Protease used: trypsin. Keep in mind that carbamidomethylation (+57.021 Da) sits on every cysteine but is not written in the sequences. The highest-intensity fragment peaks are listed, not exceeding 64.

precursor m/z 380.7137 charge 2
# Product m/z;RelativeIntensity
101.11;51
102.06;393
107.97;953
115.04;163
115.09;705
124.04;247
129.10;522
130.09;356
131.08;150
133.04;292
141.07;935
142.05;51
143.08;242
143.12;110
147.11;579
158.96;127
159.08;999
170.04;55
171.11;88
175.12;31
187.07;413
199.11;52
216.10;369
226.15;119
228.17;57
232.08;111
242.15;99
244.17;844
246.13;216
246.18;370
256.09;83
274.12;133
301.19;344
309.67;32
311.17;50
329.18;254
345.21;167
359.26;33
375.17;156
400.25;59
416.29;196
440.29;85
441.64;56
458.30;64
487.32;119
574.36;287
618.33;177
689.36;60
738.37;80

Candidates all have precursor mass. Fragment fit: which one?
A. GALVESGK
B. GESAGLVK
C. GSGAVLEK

Choice B, GESAGLVK.

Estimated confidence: 0.99
Fragment assignments: 159.08 is a2; 244.17 is y5(2+); 147.11 is y1; 129.10 is y1-H2O; 187.07 is b2; 102.06 is imm E; 246.18 is y2; 216.10 is int SAG; 130.09 is y1-NH3; 574.36 is y6; 329.18 is int SAGL; 416.29 is y4; 487.32 is y5; 242.15 is int AGL; 256.09 is b3-H2O; 228.17 is y2-H2O; 101.11 is imm K; 359.26 is y3